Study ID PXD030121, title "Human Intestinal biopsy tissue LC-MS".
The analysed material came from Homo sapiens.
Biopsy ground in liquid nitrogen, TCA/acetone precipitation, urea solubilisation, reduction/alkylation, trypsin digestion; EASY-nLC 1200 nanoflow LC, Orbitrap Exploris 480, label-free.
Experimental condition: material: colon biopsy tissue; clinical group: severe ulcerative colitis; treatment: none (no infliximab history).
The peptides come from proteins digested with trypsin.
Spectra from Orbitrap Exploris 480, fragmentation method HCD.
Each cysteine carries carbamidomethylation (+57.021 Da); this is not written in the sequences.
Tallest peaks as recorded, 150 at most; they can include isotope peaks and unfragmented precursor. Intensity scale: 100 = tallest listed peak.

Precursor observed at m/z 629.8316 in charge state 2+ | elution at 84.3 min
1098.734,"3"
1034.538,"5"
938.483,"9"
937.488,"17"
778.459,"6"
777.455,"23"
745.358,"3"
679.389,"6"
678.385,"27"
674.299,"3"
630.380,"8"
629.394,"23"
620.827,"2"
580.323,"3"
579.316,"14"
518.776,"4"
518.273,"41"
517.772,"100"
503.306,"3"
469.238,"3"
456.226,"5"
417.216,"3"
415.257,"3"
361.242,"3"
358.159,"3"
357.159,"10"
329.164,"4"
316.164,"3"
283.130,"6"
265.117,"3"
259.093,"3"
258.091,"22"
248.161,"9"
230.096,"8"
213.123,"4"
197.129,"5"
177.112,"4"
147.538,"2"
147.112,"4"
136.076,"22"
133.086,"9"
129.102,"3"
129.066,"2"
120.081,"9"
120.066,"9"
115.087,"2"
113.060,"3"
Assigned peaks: 147.112 = y1 +K, 248.161 = y2 +T, 361.242 = y3 +L, 579.316 = y5 +SM, 678.385 = y6 +V, 777.455 = y7 +V, 937.488 = y8 +C, 469.238 = y8²⁺, 1034.538 = y9 +P, 517.772 = y9²⁺, 129.102 = y1-H2O, 197.129 = a2, 620.827 = parent-H2O²⁺, 230.096 = internal PC-CO, 258.091 = internal PC, 357.159 = internal PCV, 417.216 = internal VVSM, 456.226 = internal PCVV, 674.299 = internal PCVVSM, 259.093 = internal PC 13C, 358.159 = internal PCV 13C, 518.273 = y9²⁺ 13C, 518.776 = y9²⁺ 13C2, 580.323 = y5 13C, 679.389 = y6 13C, 778.459 = y7 13C
Peptide: (pyro)-QIPCVVSMLTK, very high
Modifications: cyclisation to pyroglutamate on the N-terminus
Elemental formula: C55H95N13O16S2
Calculated monoisotopic mass: 1257.6461 Da
Precursor error: +2.0 ppm
Protein: Caspase-7 (CASP7, P55210)
Location: 287-297
Species: Homo sapiens
Stretches of unproven order: Q1-I2, S7-M8